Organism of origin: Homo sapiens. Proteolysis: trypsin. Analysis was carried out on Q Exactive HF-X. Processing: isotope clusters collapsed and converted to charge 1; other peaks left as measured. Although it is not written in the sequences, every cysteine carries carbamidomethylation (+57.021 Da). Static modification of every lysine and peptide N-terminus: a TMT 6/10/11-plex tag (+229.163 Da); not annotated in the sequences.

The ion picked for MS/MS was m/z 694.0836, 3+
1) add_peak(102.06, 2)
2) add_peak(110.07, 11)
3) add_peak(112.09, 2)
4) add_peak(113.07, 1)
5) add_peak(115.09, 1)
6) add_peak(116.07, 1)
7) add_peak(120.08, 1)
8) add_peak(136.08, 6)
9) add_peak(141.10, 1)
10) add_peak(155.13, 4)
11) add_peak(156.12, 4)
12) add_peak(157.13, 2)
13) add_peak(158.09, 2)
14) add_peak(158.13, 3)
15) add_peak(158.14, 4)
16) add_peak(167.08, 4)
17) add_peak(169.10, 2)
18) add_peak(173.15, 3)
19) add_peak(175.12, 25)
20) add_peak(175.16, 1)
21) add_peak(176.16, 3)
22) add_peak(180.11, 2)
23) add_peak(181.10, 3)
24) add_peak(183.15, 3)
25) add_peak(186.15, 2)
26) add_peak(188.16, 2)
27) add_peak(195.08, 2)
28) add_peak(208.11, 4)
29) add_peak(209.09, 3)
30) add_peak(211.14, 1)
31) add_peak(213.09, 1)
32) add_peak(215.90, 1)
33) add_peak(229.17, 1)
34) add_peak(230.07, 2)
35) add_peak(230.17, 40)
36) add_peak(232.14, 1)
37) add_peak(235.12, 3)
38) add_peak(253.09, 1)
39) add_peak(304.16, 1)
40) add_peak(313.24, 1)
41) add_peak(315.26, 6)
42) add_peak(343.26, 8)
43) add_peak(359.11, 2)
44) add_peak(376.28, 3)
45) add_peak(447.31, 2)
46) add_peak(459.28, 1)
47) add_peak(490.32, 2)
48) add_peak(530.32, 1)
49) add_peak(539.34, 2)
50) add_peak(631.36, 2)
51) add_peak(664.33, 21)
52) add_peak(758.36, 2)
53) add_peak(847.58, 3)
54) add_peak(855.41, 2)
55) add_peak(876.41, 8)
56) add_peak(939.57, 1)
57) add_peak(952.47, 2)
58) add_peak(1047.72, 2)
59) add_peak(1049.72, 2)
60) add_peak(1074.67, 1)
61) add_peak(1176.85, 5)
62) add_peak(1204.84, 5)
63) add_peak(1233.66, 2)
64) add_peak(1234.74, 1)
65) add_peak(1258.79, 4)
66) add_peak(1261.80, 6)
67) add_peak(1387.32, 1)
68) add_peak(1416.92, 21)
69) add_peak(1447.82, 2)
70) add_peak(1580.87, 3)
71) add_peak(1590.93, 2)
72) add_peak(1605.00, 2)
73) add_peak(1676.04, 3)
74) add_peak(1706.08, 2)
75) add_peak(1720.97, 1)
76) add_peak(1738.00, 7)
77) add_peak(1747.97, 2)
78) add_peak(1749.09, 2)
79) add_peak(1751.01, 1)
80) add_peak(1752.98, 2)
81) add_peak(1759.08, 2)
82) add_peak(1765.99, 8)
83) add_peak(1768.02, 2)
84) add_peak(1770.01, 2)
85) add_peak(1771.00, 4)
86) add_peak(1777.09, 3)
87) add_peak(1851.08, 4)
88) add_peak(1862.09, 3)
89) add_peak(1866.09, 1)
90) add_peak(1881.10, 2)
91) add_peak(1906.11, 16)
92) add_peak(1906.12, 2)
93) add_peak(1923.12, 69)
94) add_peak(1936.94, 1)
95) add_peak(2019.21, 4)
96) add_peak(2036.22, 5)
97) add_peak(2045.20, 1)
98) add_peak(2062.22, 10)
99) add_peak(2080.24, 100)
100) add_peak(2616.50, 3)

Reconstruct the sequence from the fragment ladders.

The neutral mass calculated from the precursor m/z 694.0836 and charge 3+ is 2079.229 Da.

y ions in order from the C-terminus, measured from water plus a proton (19.018):
y1 175.12: +156.10 = R
y2 304.16: +129.04 = E
y 664.33: +360.17 = an unassigned stretch
y 876.41: +212.08 = a gap, perhaps D + P
y 1233.66: +357.25 = K(+229.16)
y 1590.93: +357.27 = K(+229.16)
y 1738.00: +147.07 = F
Difference between MH+ and the last y ion: 342.24 = L/I with the terminal +229.16

Series: b; read from: N-terminus; start: a proton (1.007):
b1 343.26: +342.25 = L/I with the terminal +229.16
b2 490.32: +147.06 = F
b3 847.58: +357.26 = K(+229.16)
b4 1204.84: +357.26 = K(+229.16)
b6 1416.92: +212.08 = a gap, perhaps D + P
b8 1605.00: +188.08 = a gap, perhaps G + M, or S + T
b9 1676.04: +71.04 = A
b10 1777.09: +101.05 = T
b11 1906.12: +129.03 = E
MH+ minus water minus the last b ion: 156.11 = R

What the steps support is LFKK[gap 212.08][gap 188.08]ATER; they leave the rest open. Mass does not tell L from I, so L stands for either.

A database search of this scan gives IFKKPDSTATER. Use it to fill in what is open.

- PD: calculated 212.080, observed 212.08
- ST: calculated 188.080, observed 188.08
Its calculated mass is 2079.230 Da, and the precursor gives 2079.229.

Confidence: 99%
Peak labels: immonium E at 102.06, immonium R-NH3 at 112.09, immonium F at 120.08, y1-NH3 at 158.09, y1 at 175.12, tag ion at 230.17, y2 at 304.16, a1 at 315.26, b1 at 343.26, b2 at 490.32, y6 at 664.33, b3 at 847.58, y8 at 876.41, a4 at 1176.85, b4 at 1204.84, y9 at 1233.66, b6 at 1416.92, y10 at 1590.93, b8 at 1605.00, b9 at 1676.04, y11-NH3 at 1720.97, y11 at 1738.00, a10 at 1749.09, b10-H2O at 1759.08, b10 at 1777.09, b11 at 1906.12, prec at 2080.24